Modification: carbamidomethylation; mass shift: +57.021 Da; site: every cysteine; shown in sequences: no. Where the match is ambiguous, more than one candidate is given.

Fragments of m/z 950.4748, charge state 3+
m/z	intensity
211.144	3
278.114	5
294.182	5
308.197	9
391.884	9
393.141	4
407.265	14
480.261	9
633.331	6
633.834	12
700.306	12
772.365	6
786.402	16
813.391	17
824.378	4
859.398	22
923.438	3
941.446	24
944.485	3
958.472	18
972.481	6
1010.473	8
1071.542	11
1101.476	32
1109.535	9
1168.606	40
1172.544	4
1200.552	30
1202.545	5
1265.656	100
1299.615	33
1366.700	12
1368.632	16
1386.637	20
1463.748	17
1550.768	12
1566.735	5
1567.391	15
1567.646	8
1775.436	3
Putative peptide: YNDAVHLQCVVSPTPPLVSYEWFK
Reliability: 99%
Could also be: none
Theoretical neutral mass: 2848.3894 Da
Precursor error: +4.6 ppm
Bond coverage: 18 of 23
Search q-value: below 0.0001
Peak identities:
211.144 → internal PL
278.114 → b2
294.182 → y2
308.197 → internal PPL
393.141 → b3
407.265 → internal PPLV
480.261 → y3
633.331 → y10^2
700.306 → b6
772.365 → y5
813.391 → b7
859.398 → y6
923.438 → b8-H2O
941.446 → b8
958.472 → y7
1071.542 → y8
1101.476 → b9
1168.606 → y9
1172.544 → a10
1200.552 → b10
1265.656 → y10
1299.615 → b11
1366.700 → y11
1368.632 → b12-H2O
1386.637 → b12
1463.748 → y12
1566.735 → b14-H2O

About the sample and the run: The sample was sourced from Schistosoma mansoni. Experimental condition: material: esophageal fragment; time: adult, 45 days after mouse infection. The proteins underwent trypsin digestion.